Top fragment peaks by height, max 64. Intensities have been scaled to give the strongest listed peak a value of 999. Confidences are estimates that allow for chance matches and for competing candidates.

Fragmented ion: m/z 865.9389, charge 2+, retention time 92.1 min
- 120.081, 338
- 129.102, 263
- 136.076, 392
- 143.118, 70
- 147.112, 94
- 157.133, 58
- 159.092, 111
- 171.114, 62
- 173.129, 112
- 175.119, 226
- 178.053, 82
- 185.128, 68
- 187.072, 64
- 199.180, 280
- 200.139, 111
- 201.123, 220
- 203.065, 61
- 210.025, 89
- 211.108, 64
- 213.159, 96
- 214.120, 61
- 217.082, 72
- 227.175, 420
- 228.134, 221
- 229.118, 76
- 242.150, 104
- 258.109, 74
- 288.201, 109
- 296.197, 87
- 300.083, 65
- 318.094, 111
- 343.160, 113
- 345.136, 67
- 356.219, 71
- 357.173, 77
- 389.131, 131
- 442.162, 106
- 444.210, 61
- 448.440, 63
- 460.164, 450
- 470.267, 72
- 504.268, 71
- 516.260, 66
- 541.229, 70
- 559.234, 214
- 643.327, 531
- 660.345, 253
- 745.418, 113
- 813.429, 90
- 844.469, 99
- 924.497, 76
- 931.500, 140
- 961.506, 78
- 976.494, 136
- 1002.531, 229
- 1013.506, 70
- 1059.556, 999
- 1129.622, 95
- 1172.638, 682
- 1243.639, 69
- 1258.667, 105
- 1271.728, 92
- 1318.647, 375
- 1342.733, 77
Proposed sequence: DSDAAVLGASALGWELR
Assignment confidence: very strong
Modifications: none | Monoisotopic mass: 1729.8635 Da | Mass error: -0.2 ppm | Intensity explained: 53% | Precursor neutral mass: 1729.863 Da
Annotated peaks:
175.12 y1
288.20 y2
660.35 y5
844.47 y7
931.50 y8
1002.53 y9
1059.56 y10
1172.64 y11
1271.73 y12
1342.73 y13
203.07 b2
318.09 b3
389.13 b4
460.16 b5
559.23 b6
643.33 y5-NH3
300.08 b3-H2O
442.16 b5-H2O
541.23 b6-H2O
143.12 internal AV-CO
157.13 internal AL-CO
171.11 internal AV
185.13 internal AL
187.07 internal DA
213.16 internal VL
242.15 internal AAV
258.11 internal DAA
357.17 internal DAAV
159.09 immonium W

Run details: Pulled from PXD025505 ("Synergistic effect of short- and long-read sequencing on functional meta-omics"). Experimental condition: organism: human gut metagenome; material: feces; clinical group: healthy; extract: protein fraction from sequential DNA/RNA/protein extraction, in-gel tryptic digest. Digestion: trypsin. Data were collected on Q Exactive HF.